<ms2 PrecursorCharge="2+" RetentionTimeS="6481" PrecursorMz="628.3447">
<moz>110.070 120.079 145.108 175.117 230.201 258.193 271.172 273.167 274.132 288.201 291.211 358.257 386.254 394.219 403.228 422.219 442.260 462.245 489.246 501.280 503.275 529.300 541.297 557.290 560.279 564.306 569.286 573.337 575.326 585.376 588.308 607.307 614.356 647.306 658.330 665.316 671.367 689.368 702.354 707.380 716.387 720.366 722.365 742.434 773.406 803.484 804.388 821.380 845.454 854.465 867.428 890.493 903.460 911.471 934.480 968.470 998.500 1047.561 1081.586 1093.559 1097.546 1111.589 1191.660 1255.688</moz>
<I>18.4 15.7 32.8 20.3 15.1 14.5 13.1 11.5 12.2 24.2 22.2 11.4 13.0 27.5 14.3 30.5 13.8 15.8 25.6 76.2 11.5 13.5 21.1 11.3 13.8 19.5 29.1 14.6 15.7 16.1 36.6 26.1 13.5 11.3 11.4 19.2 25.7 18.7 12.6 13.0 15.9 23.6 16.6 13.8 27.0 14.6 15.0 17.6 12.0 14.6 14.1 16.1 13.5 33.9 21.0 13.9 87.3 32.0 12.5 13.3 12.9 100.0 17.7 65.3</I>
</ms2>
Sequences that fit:
- [iTRAQ4plex]-LSGFGNFTLR: very strong, 99%
Modified residues: an iTRAQ 4-plex tag on the N-terminus | Chemical formula: C55[13C]3H90N15[15N]O15 | Error: -7.5 ppm | Backbone bonds with an ion: 6 of 9
Fragment matches:
998.500 → y9
1255.688 → precursor
911.471 → y8
145.108 → cleaved tag
288.201 → y2
720.366 → b6
175.117 → y1
689.368 → y6-H2O
120.079 → Imm-F
230.201 → a1
258.193 → b1
271.172 → y2-NH3
707.380 → y6
1081.586 → b9

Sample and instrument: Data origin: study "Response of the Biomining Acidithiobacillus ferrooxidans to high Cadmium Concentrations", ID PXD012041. Sample species: Acidithiobacillus ferrooxidans ATCC 53993. Experimental condition: strain: ATCC 53993; material: cells; itraq mix: control (114), adapted to 100 mM CdSO4 (115), 60 min shock in 75 mM CdSO4 (116). Peptides were generated by digestion with trypsin. Instrument = TripleTOF 5600.